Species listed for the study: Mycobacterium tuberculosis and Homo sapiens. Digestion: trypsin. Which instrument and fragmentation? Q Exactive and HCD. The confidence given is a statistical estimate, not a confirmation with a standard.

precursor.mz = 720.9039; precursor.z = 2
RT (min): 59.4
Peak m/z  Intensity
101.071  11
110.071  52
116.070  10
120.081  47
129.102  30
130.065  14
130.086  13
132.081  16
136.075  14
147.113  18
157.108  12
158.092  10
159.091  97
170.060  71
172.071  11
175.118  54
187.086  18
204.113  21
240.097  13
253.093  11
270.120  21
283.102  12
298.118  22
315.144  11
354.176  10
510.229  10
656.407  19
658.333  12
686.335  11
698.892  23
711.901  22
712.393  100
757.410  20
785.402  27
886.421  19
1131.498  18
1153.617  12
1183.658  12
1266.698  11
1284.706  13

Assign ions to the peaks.
y1 (175.118), y6 (656.407), y11 (1183.658), y12 (1284.706), b6 (686.335), b7 (785.402), b11 (1153.617), b12 (1266.698), y1-H2O (157.108), y1-NH3 (158.092), a7 (757.410), parent-H2O++ (711.901), parent-NH3++ (712.393), internal-AGW (315.144), imm W (159.091)

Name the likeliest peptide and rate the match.
RTAGWNVPIGTLR
Confidence: 99%